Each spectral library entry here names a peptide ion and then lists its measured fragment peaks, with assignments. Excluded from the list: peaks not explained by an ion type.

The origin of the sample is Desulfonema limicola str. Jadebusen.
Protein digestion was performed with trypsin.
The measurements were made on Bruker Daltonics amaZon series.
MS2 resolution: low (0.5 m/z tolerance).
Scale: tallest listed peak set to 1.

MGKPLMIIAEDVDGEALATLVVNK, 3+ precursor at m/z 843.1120
927.88[1.000] (b18^2)
2069.13[0.797] (b20)
837.34[0.699] (precursor-H2O^3)
892.51[0.678] (b17^2)
459.32[0.497] (y4)
1084.55[0.471] (b10 or b21^2)
744.65[0.361] (y7)
2381.05[0.344] (b23)
1134.28[0.343] (b22^2)
600.41[0.264] (b11^2)
673.44[0.223] (y6)
910.66[0.207] (y9-H2O)
857.65[0.201] (y8)
935.87[0.195] (y18^2)
969.92[0.194] (b19-H2O^2 or b19-NH3^2)
360.28[0.193] (y3)
866.63[0.172] (b8-H2O)
800.41[0.164] (b15^2)
342.27[0.150] (y3-H2O)
P(correct): 0.99